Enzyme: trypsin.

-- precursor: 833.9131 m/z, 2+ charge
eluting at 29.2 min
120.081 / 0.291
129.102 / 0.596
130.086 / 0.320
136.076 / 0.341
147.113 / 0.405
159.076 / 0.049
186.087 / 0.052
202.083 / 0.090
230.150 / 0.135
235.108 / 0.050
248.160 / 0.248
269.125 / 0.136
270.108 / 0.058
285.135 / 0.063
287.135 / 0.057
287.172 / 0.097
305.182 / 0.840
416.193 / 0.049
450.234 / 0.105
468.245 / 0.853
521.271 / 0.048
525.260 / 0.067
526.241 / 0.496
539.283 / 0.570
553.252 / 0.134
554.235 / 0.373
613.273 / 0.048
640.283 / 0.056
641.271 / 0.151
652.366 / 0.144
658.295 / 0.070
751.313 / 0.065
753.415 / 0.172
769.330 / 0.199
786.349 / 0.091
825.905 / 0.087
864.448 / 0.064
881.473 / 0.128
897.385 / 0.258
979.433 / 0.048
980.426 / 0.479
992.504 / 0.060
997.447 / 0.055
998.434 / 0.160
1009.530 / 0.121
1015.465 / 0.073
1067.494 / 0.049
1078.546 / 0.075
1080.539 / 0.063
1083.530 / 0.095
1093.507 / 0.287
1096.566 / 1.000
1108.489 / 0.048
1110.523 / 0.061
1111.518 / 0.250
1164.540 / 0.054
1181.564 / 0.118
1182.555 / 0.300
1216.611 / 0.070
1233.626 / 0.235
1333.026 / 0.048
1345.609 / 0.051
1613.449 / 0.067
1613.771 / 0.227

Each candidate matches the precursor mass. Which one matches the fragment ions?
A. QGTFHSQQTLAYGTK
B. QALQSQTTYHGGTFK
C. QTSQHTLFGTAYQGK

(A)
Matched b and y ion counts: 16 for A, 1 for B and 1 for C.

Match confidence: almost certain
Peaks accounted for:
* 1096.566 = y10+
* 468.245 = y4+
* 305.182 = y3+
* 129.102 = y1-H2O+
* 539.283 = y5+
* 147.113 = y1+
* 554.235 = b5-NH3+
* 136.076 = imm(Y)
* 130.086 = y1-NH3+
* 1182.555 = b11-NH3+
* 120.081 = imm(F)
* 897.385 = b8-NH3+
* 1111.518 = b10-NH3+
* 248.160 = y2+
* 1233.626 = y11+
* 769.330 = b7-NH3+
* 753.415 = y7+
* 998.434 = b9-NH3+
* 641.271 = b6-NH3+
* 652.366 = y6+
* 269.125 = b3-H2O+
* 230.150 = y2-H2O+
* 553.252 = b5-H2O+
* 881.473 = y8+
* 1009.530 = y9+
* 1181.564 = b11-H2O+
* 450.234 = y4-H2O+
* 287.172 = y3-H2O+
* 786.349 = b7+
* 1078.546 = y10-H2O+
* 1015.465 = b9+
* 658.295 = b6+
* 864.448 = y8-NH3+
* 285.135 = int. FH
* 1110.523 = b10-H2O+
* 992.504 = y9-NH3+
* 270.108 = b3-NH3+
* 287.135 = b3+
* 640.283 = b6-H2O+
* 997.447 = b9-H2O+
* 186.087 = b2+
* 1345.609 = b12-NH3+
* 235.108 = int. AY
* 416.193 = b4-H2O+
* 159.076 = int. GT
* 521.271 = y5-H2O+